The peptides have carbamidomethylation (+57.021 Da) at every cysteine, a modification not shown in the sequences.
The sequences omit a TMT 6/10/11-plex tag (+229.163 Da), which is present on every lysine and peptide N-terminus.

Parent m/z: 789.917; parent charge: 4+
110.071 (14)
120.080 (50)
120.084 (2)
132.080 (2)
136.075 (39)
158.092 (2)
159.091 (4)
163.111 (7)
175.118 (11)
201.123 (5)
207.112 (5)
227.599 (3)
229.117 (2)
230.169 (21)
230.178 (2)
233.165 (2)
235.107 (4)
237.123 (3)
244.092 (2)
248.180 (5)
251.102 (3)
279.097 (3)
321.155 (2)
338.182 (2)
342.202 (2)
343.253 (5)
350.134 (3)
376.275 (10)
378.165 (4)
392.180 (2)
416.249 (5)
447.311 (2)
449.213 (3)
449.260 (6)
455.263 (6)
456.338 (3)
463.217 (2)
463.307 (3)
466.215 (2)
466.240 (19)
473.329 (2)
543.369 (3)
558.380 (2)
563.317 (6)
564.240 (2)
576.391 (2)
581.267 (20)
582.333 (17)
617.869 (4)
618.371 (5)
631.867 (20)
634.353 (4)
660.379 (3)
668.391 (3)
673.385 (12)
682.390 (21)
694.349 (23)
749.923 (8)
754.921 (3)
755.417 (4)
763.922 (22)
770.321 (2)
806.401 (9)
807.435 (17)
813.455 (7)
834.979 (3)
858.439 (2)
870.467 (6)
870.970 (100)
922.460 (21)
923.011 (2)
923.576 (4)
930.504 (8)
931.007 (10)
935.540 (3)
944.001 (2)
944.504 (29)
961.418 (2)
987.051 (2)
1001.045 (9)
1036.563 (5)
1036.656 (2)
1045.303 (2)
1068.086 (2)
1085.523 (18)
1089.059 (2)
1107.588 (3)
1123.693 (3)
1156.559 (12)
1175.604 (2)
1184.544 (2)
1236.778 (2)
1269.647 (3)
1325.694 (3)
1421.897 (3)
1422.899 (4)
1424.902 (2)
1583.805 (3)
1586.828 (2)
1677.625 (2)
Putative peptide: WFAGDKVTYVDFLAYDILDQYR
Reliability: high
Modified residues: only the fixed ones; Matched intensity: 76%; Bond coverage: 20 of 21; Neutral mass: 3155.639 Da; Residues whose order the peaks leave open: G4-D5
Fragment assignments: 120.080 imm. F | 136.075 imm. Y | 158.092 y1-NH3 | 159.091 imm. W | 175.118 y1 | 201.123 internal-VT | 207.112 internal-AY-CO | 229.117 internal-DI | 230.169 intact tag | 235.107 internal-AY | 244.092 internal-DQ | 251.102 internal-YD-CO | 279.097 internal-YD | 321.155 y2-NH3 | 338.182 y2 | 342.202 internal-DIL | 350.134 internal-AYD | 378.165 internal-YVD | 392.180 internal-YDI | 416.249 b1 | 449.213 y3-NH3 | 463.217 internal-LAYD | 466.240 y3 | 558.380 internal-KVT | 563.317 b2 | 564.240 y4-NH3 | 581.267 y4 | 582.333 b6 2+ | 631.867 b7 2+ | 634.353 b3 | 673.385 b8-H2O 2+ | 682.390 b8 2+ | 694.349 y5 | 754.921 b9-H2O 2+ | 755.417 b9-H2O 2+ 13C | 763.922 b9 2+ | 806.401 b5 | 807.435 y6 | 813.455 b10 2+ | 870.970 b11 2+ | 922.460 y7 | 944.504 b12 2+ | 1001.045 b13 2+ | 1036.563 b14 2+ | 1085.523 y8 | 1156.559 y9 | 1175.604 b16 2+ | 1269.647 y10

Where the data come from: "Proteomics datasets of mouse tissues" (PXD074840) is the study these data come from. The sample material stems from Mus musculus. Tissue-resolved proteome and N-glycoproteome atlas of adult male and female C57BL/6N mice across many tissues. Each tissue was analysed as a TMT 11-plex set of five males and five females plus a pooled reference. Protease: trypsin. Tandem mass spectra were obtained on Orbitrap Exploris 240 by means of HCD fragmentation.